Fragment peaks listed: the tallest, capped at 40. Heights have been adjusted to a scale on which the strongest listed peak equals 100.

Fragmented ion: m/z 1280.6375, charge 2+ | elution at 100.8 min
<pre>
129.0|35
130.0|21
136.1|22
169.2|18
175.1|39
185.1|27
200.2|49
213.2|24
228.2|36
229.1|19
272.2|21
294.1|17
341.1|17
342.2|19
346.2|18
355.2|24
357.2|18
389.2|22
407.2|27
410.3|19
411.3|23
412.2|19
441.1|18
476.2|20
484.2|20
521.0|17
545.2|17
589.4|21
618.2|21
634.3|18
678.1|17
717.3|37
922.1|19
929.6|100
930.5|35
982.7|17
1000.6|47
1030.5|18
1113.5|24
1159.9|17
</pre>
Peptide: VIVDGTWGFASNAELAPDVAAETAR
Conf.: 90%
Error: -0.0 ppm
Share of listed intensity explained: 44%
Taxon: Mycolicibacterium smegmatis
Residues the ladder does not order: V1-I2, V3-G5, T6-E14, P17-D18, E22-A24
Fragment ions: {"929.6": "y9", "1000.6": "y10", "175.1": "y1", "717.3": "y7", "228.2": "y2-H2O", "930.5": "y9 13C", "185.1": "a2", "213.2": "b2", "1113.5": "y11", "618.2": "y6", "484.2": "b5", "476.2": "y4", "294.1": "b3-H2O"}

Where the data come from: The sample originates from Mycolicibacterium smegmatis. Protein digestion was performed with trypsin. Spectrometer: Orbitrap Fusion. Low-resolution MS/MS; allow 0.5 m/z on fragment masses.